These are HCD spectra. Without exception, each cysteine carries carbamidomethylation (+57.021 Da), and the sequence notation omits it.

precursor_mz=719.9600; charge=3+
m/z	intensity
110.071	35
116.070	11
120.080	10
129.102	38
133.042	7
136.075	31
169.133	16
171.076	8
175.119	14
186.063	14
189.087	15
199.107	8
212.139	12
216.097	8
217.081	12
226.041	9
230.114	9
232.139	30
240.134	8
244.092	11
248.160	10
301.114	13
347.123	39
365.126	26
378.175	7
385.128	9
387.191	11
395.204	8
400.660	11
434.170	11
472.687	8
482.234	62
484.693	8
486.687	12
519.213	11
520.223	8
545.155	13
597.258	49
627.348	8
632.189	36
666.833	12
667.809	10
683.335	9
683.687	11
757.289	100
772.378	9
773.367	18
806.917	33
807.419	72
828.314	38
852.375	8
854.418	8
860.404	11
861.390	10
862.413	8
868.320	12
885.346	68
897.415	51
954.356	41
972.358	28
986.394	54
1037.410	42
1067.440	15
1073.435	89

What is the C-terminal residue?
Arginine, written R.

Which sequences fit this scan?
  SCHCSPVGSLSTQCDSYGR (prob. 0.99)

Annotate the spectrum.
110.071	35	imm(H)
116.070	11	?
120.080	10	?
129.102	38	?
133.042	7	imm(C(cam))
136.075	31	imm(Y)
169.133	16	?
171.076	8	internal ST-H2O
175.119	14	y1
186.063	14	?
189.087	15	internal ST
199.107	8	?
212.139	12	?
216.097	8	?
217.081	12	?
226.041	9	?
230.114	9	internal TQ
232.139	30	y2
240.134	8	?
244.092	11	?
248.160	10	?
301.114	13	?
347.123	39	?
365.126	26	b6++
378.175	7	y3-NH3
385.128	9	b3
387.191	11	?
395.204	8	y3
400.660	11	?
434.170	11	b8-H2O++
472.687	8	?
482.234	62	y4
484.693	8	y8-H2O++
486.687	12	b9++
519.213	11	?
520.223	8	?
545.155	13	b4
597.258	49	y5
627.348	8	?
632.189	36	b5
666.833	12	?
667.809	10	?
683.335	9	?
683.687	11	?
757.289	100	y6
772.378	9	?
773.367	18	?
806.917	33	?
807.419	72	?
828.314	38	b7
852.375	8	?
854.418	8	?
860.404	11	?
861.390	10	?
862.413	8	?
868.320	12	y7-NH3
885.346	68	b8
897.415	51	?
954.356	41	b9-H2O
972.358	28	b9
986.394	54	y8
1037.410	42	?
1067.440	15	b10-H2O
1073.435	89	y9

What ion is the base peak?
Ion y6 is the peak at m/z 757.289: the last 6 residues (CDSYGR), charge 1+.

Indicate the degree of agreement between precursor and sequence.
Calculation gives m/z 719.9631, hence an error of -4.3 ppm.

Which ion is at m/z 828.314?
m/z 828.314 represents b7, namely the first 7 residues (SCHCSPV), charge 1+.

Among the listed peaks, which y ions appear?
y1, y2, y3, y4, y5, y6, y8 and y9.